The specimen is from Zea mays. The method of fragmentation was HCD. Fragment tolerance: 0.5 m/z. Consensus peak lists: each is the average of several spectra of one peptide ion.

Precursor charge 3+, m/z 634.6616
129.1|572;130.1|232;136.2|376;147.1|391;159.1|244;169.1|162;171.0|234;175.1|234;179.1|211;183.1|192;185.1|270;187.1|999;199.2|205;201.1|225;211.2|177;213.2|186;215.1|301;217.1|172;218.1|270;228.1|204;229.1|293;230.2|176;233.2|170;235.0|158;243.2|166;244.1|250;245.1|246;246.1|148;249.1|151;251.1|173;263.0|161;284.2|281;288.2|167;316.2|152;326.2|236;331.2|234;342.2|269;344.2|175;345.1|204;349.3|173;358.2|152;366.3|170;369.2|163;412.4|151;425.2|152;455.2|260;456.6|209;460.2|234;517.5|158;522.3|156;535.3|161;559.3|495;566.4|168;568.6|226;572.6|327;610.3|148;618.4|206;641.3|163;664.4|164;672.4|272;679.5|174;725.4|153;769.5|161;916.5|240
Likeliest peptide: TLEETNANLDEIVELAK (firm, 99%)
Calculated mass: 1900.9630 Da
Matched peaks:
129.1 → y1-H2O
147.1 → y1
187.1 → a2
201.1 → y2-NH3
215.1 → b2
218.1 → y2
331.2 → y3
344.2 → b3
460.2 → y4
559.3 → y5
572.6 → y10++
672.4 → y6
916.5 → y8